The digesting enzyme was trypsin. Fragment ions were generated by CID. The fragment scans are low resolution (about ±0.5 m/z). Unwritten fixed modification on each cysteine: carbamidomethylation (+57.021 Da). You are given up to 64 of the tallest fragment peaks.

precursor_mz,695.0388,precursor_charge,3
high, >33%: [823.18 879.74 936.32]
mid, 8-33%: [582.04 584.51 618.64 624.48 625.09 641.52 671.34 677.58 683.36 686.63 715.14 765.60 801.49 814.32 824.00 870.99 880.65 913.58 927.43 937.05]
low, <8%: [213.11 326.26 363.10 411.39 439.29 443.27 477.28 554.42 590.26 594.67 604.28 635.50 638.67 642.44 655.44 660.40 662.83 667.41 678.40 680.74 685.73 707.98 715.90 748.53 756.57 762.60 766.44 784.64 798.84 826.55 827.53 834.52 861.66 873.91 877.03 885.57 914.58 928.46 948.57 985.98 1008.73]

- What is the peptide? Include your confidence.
  #1 IVILDTFNPQGSHLEIMR - near certain

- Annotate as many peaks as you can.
  885.57: y7 | 584.51: y10²⁺ | 641.52: y11²⁺ | 715.14: y12²⁺ | 765.60: y13²⁺ | 823.18: y14²⁺ | 879.74: y15²⁺ | 936.32: y16²⁺ | 624.48: y16³⁺ | 213.11: b2 | 326.26: b3 | 439.29: b4 | 554.42: b5 | 655.44: b6 | 927.43: y16-NH3²⁺ or y16-H2O²⁺